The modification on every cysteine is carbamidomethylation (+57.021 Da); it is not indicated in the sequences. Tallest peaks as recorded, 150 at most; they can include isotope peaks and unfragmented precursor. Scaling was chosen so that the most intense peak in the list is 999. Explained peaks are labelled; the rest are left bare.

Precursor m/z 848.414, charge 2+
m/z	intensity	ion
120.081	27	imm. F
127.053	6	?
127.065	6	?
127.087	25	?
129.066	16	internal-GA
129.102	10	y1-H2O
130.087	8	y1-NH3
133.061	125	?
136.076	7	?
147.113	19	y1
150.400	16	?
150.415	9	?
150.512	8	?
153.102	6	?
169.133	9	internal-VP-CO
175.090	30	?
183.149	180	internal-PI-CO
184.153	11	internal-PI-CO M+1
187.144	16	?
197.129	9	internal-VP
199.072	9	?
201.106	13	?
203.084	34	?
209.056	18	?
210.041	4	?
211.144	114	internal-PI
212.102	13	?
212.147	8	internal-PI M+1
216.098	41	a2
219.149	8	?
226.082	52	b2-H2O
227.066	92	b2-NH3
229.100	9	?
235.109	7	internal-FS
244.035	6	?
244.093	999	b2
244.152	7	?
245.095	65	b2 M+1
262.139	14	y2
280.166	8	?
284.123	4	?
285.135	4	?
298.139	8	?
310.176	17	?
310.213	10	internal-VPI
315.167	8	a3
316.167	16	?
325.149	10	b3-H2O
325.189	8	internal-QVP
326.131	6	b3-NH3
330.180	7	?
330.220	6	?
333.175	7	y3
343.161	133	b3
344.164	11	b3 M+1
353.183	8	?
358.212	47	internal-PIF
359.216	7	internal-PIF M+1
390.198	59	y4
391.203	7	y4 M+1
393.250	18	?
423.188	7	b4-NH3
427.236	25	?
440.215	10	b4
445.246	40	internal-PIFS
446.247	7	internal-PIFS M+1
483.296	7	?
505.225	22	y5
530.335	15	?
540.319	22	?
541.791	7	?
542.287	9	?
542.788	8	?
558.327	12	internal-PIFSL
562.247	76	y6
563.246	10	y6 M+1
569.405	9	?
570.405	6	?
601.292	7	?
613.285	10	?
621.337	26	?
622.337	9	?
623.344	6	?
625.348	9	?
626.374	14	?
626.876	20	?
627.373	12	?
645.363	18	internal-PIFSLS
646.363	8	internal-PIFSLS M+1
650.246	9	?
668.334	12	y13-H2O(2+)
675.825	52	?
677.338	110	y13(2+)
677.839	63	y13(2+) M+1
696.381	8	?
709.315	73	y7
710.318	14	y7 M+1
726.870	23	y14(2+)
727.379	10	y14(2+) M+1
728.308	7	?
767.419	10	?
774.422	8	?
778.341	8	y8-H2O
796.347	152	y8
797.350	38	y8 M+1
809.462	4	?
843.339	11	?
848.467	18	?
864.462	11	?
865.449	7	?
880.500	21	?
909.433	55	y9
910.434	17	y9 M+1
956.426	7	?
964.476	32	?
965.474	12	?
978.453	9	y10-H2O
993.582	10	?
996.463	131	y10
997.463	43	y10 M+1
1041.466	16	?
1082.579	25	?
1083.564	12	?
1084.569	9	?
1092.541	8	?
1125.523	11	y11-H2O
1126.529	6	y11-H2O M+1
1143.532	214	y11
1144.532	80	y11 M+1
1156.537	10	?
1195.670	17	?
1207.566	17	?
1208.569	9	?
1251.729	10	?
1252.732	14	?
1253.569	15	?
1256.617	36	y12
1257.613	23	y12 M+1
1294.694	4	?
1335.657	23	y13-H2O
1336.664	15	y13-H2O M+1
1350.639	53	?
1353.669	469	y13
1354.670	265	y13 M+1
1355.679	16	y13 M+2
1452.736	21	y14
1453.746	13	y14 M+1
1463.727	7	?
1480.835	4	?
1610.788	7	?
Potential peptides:
1. DQVPIFSLSFGDGADK	very strong
Chemical formula: C76H114N18O26 | Calculated monoisotopic mass: 1694.8152 Da | Intensity explained: 78% | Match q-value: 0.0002 | Precursor neutral mass: 1694.813 Da

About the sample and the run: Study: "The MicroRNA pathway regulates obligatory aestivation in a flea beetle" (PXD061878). Material from Psylliodes chrysocephalus was analysed. Conditions of this sample: material: whole body, adult females (pool of 4). The peptides result from digestion with trypsin. Instrument = Q Exactive; fragmentation = HCD.